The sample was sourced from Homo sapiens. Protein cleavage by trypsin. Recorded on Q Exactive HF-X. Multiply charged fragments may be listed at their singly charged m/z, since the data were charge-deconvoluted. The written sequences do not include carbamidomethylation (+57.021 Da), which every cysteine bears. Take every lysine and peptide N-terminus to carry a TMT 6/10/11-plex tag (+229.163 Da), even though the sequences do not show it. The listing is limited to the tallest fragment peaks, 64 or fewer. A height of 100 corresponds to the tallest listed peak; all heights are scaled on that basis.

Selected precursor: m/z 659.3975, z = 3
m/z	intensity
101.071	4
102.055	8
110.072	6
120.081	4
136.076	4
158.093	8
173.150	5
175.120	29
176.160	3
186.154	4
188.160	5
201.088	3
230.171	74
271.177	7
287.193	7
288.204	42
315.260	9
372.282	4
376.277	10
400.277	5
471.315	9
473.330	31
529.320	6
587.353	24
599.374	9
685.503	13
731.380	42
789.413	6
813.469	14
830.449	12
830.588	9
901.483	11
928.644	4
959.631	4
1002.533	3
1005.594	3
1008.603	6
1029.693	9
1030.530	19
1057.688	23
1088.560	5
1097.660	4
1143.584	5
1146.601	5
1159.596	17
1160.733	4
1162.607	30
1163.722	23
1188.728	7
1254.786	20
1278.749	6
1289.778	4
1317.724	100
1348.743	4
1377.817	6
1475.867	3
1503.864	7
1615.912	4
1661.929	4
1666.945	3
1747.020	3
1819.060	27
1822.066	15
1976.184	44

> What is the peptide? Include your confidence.
LQQVDGFEKPK
Conf.: high

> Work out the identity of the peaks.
{"376.277": "y1", "473.330": "y2", "830.588": "y3", "959.631": "y4", "1163.722": "y6", "1278.749": "y7", "1377.817": "y8", "471.315": "b2", "599.374": "b3", "813.469": "b5", "1146.601": "b8", "1503.864": "b9", "1615.912": "y10-H2O", "315.260": "a1", "1475.867": "a9", "1976.184": "p", "101.071": "imm Q", "102.055": "imm E", "120.081": "imm F", "230.171": "cleaved tag"}

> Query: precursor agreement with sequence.
With a calculated m/z of 659.3976, the error comes to -0.2 ppm.

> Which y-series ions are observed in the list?
y1, y2, y3, y4, y6, y7 and y8.

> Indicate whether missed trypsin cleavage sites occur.
No missed sites.